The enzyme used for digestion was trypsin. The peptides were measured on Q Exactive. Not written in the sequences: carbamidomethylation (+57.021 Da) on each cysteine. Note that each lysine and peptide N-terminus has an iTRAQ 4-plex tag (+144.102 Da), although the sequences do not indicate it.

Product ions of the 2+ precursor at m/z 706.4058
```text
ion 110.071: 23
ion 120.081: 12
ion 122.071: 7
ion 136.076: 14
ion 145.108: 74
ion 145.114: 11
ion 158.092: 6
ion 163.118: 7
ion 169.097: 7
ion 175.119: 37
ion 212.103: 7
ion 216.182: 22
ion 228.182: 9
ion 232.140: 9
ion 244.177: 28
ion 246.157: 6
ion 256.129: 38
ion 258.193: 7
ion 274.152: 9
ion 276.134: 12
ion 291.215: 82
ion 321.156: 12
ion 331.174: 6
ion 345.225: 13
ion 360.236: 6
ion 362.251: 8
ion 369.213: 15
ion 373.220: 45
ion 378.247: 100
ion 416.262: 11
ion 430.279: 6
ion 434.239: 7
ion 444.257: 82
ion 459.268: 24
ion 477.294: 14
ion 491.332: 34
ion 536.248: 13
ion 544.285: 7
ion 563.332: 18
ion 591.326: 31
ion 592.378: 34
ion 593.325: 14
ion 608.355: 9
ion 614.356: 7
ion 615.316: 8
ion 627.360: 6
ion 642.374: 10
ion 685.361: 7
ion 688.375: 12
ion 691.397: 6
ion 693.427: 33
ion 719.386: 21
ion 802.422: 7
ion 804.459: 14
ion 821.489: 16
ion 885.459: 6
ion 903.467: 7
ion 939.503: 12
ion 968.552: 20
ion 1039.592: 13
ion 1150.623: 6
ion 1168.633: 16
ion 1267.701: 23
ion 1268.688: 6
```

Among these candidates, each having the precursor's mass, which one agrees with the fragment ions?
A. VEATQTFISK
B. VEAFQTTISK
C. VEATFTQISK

Chosen: B (VEAFQTTISK). Matching the b and y ions to the spectrum gives 9 for A, 14 for B and 9 for C.

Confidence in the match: 0.99
Peak identities:
* 120.081 = immonium F
* 145.108 = tag ion
* 216.182 = a1
* 244.177 = b1
* 276.134 = int FQ
* 291.215 = y1
* 345.225 = a2
* 360.236 = y2-H2O
* 373.220 = b2
* 378.247 = y2
* 416.262 = a3
* 444.257 = b3
* 491.332 = y3
* 563.332 = a4
* 591.326 = b4
* 592.378 = y4
* 693.427 = y5
* 719.386 = b5
* 802.422 = b6-H2O
* 804.459 = y6-NH3
* 821.489 = y6
* 903.467 = b7-H2O
* 968.552 = y7
* 1039.592 = y8
* 1150.623 = y9-H2O
* 1168.633 = y9